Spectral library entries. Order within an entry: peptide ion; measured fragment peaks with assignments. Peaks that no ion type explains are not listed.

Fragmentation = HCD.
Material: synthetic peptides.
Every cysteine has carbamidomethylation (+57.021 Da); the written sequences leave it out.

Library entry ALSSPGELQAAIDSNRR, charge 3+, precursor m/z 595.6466
112.0869 4 immonium R-NH3
155.0816 11 internal PG
157.1336 97 a2
175.1190 32 y1
185.1285 35 b2
187.0713 5 internal GE
201.1235 5 internal LS
242.1504 6 internal LQ
254.1495 14 b3-H2O
266.6512 8 y4++
272.1597 7 b3
284.1240 34 internal PGE
300.1554 4 internal GEL
313.1862 4 internal LQA
341.1837 4 b4-H2O
397.2083 14 internal PGEL
451.7443 7 y8++
507.2596 8 y9-NH3++
515.2686 11 y4-NH3
525.2667 9 internal PGELQ
532.2952 32 y4
572.3153 32 y10++
630.2961 12 y5-NH3
636.8368 13 y11++
647.3207 5 y5
665.3474 46 y12++
704.8665 6 y13-H2O++
705.3619 18 y13-NH3++
713.8737 100 y13++
742.3938 4 y6-H2O
743.3787 10 y6-NH3
748.3829 4 y14-H2O++
757.3903 21 y14++
791.8998 7 y15-H2O++
800.9059 76 y15++
814.4163 14 y7-NH3
831.4444 3 y7
885.4543 17 y8-NH3
902.4814 5 y8
1013.5176 9 y9-NH3
1126.5963 5 y10-NH3
Estimated confidence: firm

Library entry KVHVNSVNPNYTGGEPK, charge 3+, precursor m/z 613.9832
129.1022 18 y1-H2O
136.0754 9 immonium Y
147.1127 6 y1
212.1032 21 internal NP
237.1347 6 internal VH
244.1655 37 y2
324.1868 5 b6-H2O++
333.1897 7 b6++
365.2299 7 b3
375.1674 6 internal PNY
382.7240 18 b7++
431.2361 18 b8-NH3++
439.7467 36 b8++
464.2948 11 b4
473.2162 13 y9-NH3++
481.7325 100 y9++
487.2503 27 y5
530.2444 6 y10-NH3++
536.7773 8 b10-NH3++
538.7518 12 y10++
545.2979 11 b10++
588.2993 54 y6
608.3066 22 p-NH3+++
626.8315 11 b11++
647.3614 7 b6-H2O
665.3734 15 b6
746.4302 9 b7-H2O
751.3633 48 y7
764.4437 23 b7
861.4636 15 b8-NH3
865.4020 22 y8
878.4847 64 b8
945.4294 17 y9-NH3
962.4578 71 y9
1059.4674 9 y10-NH3
1076.4950 16 y10
1089.5724 5 b10
Estimated confidence: firm